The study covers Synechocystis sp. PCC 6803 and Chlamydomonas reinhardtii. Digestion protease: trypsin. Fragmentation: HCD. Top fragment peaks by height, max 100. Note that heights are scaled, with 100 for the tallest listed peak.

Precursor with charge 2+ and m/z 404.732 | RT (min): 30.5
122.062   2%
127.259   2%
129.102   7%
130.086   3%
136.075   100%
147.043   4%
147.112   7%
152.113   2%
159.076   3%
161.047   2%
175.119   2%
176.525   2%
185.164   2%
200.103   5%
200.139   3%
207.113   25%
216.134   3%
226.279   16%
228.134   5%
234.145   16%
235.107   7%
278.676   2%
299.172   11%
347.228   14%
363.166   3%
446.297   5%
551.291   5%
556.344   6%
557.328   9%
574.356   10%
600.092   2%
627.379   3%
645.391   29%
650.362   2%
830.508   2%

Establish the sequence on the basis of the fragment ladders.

Precursor (2+) at m/z 404.732: neutral mass 807.449 Da.

y fragments, read from the C-terminus, starting with one water and one proton (19.018):
y1 147.112: +128.094 = K
y2 234.145: +87.033 = S
y3 347.228: +113.083 = L/I
y4 446.297: +99.069 = V
y5 574.356: +128.059 = Q
y6 645.391: +71.035 = A
Taking the last y ion from MH+ leaves 163.07 = Y

b series read N-terminus first; origin at a proton (1.007):
b2 235.107: +234.100 = a mass that would fit A + Y, or F + S, or H + P
b3 363.166: +128.059 = Q

Result: YAQVLSK, 807.449 Da (calculated). These steps cannot tell L from I.

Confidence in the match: almost certain, 99%
Marked peaks:
129.102: y1-H2O
130.086: y1-NH3
136.075: immonium Y
147.112: y1
200.103: AQ internal
200.139: QV-CO internal
207.113: a2
216.134: y2-H2O
228.134: QV internal
234.145: y2
235.107: b2
278.676: y5-H2O 2+
299.172: AQV internal
347.228: y3
363.166: b3
446.297: y4
556.344: y5-H2O
557.328: y5-NH3
574.356: y5
627.379: y6-H2O
645.391: y6